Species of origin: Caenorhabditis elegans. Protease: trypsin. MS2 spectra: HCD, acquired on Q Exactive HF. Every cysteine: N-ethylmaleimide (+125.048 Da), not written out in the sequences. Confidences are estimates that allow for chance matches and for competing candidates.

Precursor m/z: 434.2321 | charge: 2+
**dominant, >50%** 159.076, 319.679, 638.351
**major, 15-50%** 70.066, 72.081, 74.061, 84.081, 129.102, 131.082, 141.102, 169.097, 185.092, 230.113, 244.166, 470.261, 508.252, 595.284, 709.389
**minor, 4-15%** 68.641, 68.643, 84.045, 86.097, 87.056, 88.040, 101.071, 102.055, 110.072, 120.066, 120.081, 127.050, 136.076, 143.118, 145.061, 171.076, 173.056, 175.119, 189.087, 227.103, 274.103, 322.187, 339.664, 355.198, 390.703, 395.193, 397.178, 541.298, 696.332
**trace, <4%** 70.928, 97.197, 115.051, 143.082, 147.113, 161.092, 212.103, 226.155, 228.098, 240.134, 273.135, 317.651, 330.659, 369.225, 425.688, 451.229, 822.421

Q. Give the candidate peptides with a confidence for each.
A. SAAPAPEPK
Probability: 0.99

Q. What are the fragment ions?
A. [(70.066, "imm. P"), (84.045, "imm. E-H2O"), (84.081, "imm. K-NH3"), (102.055, "imm. E"), (129.102, "y(1)-H2O"), (131.082, "a(2)"), (141.102, "internal AP-CO"), (143.082, "internal AA"), (147.113, "y(1)"), (159.076, "b(2)"), (169.097, "internal AP"), (212.103, "b(3)-H2O"), (226.155, "y(2)-H2O"), (227.103, "internal PE"), (230.113, "b(3)"), (240.134, "internal AAP"), (244.166, "y(2)"), (319.679, "y(6)(2+)"), (355.198, "y(7)(2+)"), (395.193, "internal PAPE"), (470.261, "y(4)"), (541.298, "y(5)"), (638.351, "y(6)"), (709.389, "y(7)")]

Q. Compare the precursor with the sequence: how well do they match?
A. The m/z calculates to 434.2322, so the error is -0.2 ppm.

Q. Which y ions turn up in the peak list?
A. y1, y2, y4, y5, y6 and y7.

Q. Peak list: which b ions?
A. b2 and b3.

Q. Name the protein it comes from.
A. Nucleolar protein 16 (CELE_F49E2.5, A0A4V0IKJ7), residues 187 to 195.